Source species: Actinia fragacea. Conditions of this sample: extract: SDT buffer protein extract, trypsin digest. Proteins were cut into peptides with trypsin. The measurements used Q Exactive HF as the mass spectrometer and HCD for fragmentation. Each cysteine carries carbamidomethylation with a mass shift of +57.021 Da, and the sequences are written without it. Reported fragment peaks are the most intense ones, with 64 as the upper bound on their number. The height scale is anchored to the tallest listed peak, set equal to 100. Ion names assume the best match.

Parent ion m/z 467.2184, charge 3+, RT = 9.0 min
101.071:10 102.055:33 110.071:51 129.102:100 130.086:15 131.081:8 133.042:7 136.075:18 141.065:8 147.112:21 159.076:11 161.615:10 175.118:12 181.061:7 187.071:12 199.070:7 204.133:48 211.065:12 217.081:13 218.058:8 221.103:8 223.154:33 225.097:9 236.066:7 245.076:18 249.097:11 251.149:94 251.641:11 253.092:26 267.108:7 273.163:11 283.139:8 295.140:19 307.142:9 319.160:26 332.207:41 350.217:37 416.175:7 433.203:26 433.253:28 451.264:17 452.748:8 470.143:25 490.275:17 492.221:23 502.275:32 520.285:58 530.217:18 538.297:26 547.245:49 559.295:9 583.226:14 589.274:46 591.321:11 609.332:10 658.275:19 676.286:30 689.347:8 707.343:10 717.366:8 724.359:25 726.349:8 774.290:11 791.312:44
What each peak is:
y1 +K	147.11
y2 +G	204.13
y3 +D	319.16
y4 +N	433.20
y5 +N	547.25
y6 +E	676.29
y7 +D	791.31
b2 +HL	251.15
b3 +V	350.22
b4 +T	451.26
b5 +S	538.30
b6 +A	609.33
b7 +D	724.36
y1-H2O	129.10
y1-NH3	130.09
y4-NH3	416.18
y5-NH3	530.22
y6-H2O	658.28
y7-NH3	774.29
b3-H2O	332.21
b4-H2O	433.25
b5-H2O	520.29
b6-H2O	591.32
a2	223.15
int. SA-CO	131.08
int. SA-H2O	141.07
int. SA	159.08
int. AD	187.07
int. DE-CO	217.08
int. DE	245.08
imm. E	102.06
imm. H	110.07
Putative peptide: HLVTSADENNDGK, secure, 99%
Formula: C56H90N18O24 | Calculated mass: 1398.6375 Da | Error: -3.0 ppm | Bonds covered: 11 of 12 | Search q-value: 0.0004 | Protein: Reticulocalbin-3 (LOC116294961, A0A6P8HQ76) | Precursor neutral mass: 1398.633 Da | Residues the ladder does not order: H1-L2